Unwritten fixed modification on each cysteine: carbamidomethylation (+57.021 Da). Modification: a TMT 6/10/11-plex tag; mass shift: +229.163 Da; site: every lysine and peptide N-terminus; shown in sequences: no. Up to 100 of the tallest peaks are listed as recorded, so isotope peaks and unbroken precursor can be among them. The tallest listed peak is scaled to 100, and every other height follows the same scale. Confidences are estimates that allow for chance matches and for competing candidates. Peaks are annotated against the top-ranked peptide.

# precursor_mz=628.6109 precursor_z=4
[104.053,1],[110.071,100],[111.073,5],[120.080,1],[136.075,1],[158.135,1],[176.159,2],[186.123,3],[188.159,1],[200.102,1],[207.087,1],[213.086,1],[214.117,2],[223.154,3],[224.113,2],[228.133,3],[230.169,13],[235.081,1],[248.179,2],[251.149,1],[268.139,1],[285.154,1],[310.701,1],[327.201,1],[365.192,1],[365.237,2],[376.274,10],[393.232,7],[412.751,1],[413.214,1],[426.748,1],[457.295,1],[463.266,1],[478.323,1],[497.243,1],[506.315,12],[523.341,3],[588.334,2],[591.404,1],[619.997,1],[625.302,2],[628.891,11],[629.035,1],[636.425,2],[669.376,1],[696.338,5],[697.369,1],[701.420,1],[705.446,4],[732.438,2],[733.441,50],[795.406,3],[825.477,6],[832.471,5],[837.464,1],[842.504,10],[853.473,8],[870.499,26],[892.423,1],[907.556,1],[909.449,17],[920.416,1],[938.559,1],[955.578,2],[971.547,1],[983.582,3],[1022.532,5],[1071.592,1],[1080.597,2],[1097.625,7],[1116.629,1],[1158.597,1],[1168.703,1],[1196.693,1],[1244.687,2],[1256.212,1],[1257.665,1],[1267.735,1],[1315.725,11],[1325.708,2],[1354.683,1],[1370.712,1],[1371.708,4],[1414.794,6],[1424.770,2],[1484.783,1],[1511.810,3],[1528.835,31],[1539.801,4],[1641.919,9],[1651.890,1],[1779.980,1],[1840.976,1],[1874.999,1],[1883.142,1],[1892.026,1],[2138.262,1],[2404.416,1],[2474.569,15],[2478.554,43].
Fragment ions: 376.274 y1 +K, 523.341 y2 +F, 310.701 y3(2+) +P, 832.471 y5 +PD, 1116.629 y7 +QR, 1244.687 y8 +Q, 1315.725 y9 +A, 1414.794 y10 +V, 1528.835 y11 +N, 1641.919 y12 +I, 669.376 y15(3+) +LNH, 393.232 b1 +Y, 506.315 b2 +L, 733.441 b4 +LN, 870.499 b5 +H, 983.582 b6 +I, 1097.625 b7 +N, 1196.693 b8 +V, 1267.735 b9 +A, 1892.026 b14, 971.547 y6-NH3, 1511.810 y11-NH3, 853.473 b5-NH3, 426.748 b5-H2O(2+), 1080.597 b7-NH3, 1874.999 b14-NH3, 365.237 a1, 478.323 a2, 591.404 a3, 705.446 a4, 842.504 a5, 1168.703 a8, 1256.212 parent(2+), 186.123 internal NV-CO, 200.102 internal AQ, 213.086 internal PD, 214.117 internal NV, 223.154 internal HI-CO, 228.133 internal LN, 251.149 internal HI, 285.154 internal NVA, 327.201 internal INV, 365.192 internal LNH, 413.214 internal NVAQ, 497.243 internal QRPD, 110.071 imm(H), 120.080 imm(F), 136.075 imm(Y), 230.169 tag ion, 111.073 imm(H)+i
Top hit: YLLNHINVAQQRPDPFK
ID confidence: 0.99
PTMs: only the fixed ones
Explained intensity: 69%
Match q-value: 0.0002
Organism: Nematostella vectensis
Neutral mass: 2510.414 Da
Stretches of unproven order: L3-N4, Q11-R12, P13-D14

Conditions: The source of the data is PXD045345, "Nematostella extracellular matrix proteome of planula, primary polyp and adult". Source organism: Nematostella vectensis. The peptides result from digestion with trypsin. The instrument was Q Exactive.